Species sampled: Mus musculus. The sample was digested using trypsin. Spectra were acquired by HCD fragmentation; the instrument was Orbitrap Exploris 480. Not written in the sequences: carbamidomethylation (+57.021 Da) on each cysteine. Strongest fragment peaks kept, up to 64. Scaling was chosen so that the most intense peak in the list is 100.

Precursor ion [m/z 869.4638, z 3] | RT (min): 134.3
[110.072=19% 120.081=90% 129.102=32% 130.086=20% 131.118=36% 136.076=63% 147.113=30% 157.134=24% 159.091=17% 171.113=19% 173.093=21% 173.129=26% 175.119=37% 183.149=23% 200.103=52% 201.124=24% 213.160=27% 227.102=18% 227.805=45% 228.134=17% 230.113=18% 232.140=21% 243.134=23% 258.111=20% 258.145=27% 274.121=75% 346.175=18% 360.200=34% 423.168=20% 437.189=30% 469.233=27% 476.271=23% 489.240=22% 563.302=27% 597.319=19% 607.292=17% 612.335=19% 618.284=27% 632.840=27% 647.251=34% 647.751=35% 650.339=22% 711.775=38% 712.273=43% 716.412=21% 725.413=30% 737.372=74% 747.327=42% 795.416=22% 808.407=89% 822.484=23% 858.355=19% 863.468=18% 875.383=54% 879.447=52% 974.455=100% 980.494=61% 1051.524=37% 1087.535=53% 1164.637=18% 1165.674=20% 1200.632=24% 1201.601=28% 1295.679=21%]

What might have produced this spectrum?
AQLGLELPELEAAALLVQEEEGAGR (secure)

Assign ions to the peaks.
y_1 175.119, b_2 200.103, y_2 232.140, internal EGA 258.111, y_4 360.200, internal ELPE 469.233, y_5 489.240, b_6 612.335, y_6 618.284, b_7 725.413, y_7 747.327, y_8-NH3 858.355, precursor-H2O(3+) 863.468, y_8 875.383, y_9 974.455, y_10 1087.535, y_11 1200.632

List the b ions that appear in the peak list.
b2, b6 and b7.

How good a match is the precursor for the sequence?
theoretical_mz=869.4606; error=+3.7 ppm.